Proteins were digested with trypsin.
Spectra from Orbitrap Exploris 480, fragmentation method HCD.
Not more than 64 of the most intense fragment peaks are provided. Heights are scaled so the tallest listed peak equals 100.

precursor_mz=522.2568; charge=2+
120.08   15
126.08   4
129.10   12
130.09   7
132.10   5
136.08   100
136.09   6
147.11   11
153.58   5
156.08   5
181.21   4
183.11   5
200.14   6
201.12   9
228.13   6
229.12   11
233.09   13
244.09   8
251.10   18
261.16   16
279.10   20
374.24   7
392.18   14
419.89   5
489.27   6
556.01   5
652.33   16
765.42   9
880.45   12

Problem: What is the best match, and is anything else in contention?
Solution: YDIYDLNK [99%]

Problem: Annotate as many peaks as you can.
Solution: y1 at 147.11, y2 at 261.16, y3 at 374.24, y4 at 489.27, y5 at 652.33, y6 at 765.42, y7 at 880.45, b2 at 279.10, b3 at 392.18, y1-H2O at 129.10, y1-NH3 at 130.09, a2 at 251.10, LN-CO internal at 200.14, DI-CO internal at 201.12, LN internal at 228.13, DI internal at 229.12, immonium Y at 136.08